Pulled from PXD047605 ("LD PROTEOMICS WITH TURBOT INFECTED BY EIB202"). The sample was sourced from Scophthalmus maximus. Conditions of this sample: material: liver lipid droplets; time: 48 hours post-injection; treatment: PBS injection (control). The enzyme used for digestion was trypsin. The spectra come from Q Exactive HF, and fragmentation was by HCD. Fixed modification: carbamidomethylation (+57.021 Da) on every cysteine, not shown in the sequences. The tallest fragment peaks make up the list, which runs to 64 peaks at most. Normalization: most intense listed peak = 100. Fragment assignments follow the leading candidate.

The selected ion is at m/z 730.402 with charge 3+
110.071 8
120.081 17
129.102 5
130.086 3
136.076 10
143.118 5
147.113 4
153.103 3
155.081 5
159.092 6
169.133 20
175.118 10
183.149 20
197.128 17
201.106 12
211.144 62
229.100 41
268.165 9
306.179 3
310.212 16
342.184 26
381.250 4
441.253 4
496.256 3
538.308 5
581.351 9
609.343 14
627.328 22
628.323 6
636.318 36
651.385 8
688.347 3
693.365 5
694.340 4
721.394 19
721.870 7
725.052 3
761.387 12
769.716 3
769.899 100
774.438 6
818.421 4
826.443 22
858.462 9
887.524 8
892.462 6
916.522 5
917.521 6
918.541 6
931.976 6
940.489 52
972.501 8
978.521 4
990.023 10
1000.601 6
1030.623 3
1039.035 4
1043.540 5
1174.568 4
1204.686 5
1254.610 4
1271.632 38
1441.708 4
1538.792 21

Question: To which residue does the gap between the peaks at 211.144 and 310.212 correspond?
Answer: A difference of 99.068 is observed; it matches valine (V), residue mass 99.068.

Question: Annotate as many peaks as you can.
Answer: 110.071 -> immonium H, 136.076 -> immonium Y, 155.081 -> internal PG, 169.133 -> internal PV-CO, 175.118 -> y(1), 183.149 -> a(2), 197.128 -> internal PV, 201.106 -> internal PM-CO, 211.144 -> b(2), 229.100 -> internal PM, 268.165 -> internal LPG, 310.212 -> b(3), 342.184 -> internal PML, 381.250 -> internal LPGL, 441.253 -> internal VPML, 496.256 -> internal PMLPG, 538.308 -> b(5), 609.343 -> internal PMLPGL, 627.328 -> y(17)+++, 636.318 -> y(11)++, 651.385 -> b(6), 721.394 -> y(6), 761.387 -> y(14)-NH3++, 769.899 -> y(14)++, 826.443 -> y(15)++, 858.462 -> y(7), 918.541 -> b(9), 931.976 -> y(17)-NH3++, 940.489 -> y(17)++, 972.501 -> y(8), 990.023 -> y(18)++, 1043.540 -> y(9), 1174.568 -> y(10), 1254.610 -> y(11)-NH3, 1271.632 -> y(11), 1538.792 -> y(14)

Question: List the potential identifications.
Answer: IPVPMLPGLPMANHGNYIVR
Estimated confidence: probable